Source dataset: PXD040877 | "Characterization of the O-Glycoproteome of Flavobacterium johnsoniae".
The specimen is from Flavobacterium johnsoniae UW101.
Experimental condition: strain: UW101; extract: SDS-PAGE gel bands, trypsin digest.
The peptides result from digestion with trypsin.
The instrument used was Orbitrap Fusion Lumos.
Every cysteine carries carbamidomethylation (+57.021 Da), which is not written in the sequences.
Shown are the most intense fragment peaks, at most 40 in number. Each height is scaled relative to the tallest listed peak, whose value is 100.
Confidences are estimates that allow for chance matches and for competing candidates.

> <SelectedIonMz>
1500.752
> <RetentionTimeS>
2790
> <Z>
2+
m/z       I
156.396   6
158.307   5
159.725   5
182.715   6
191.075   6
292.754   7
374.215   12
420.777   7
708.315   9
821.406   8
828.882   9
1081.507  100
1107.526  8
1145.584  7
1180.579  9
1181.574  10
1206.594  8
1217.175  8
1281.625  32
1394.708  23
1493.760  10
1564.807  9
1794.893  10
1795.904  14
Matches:
#1 KTAEDYLGQTVTEAVITVPAYFNDAQR: 90%
PTMs: none
Bond coverage: 11 of 26
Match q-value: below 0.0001
Protein's organism: Flavobacterium johnsoniae
Observed mass: 2999.489 Da
Order not fixed by the main ion series: K1-Y6, G8-T10, T12-E13, P19-D24, A25-R27
Fragment assignments: 374.215 y3 +AQR, 1081.507 y9, 1180.579 y10 +V, 1281.625 y11 +T, 1394.708 y12 +I, 1493.760 y13 +V, 1564.807 y14 +A, 1794.893 y16 +TE, 708.315 b6, 821.406 b7 +L, 1107.526 b10 +GQT, 1206.594 b11 +V, 1181.574 y10 iso1, 1795.904 y16 iso1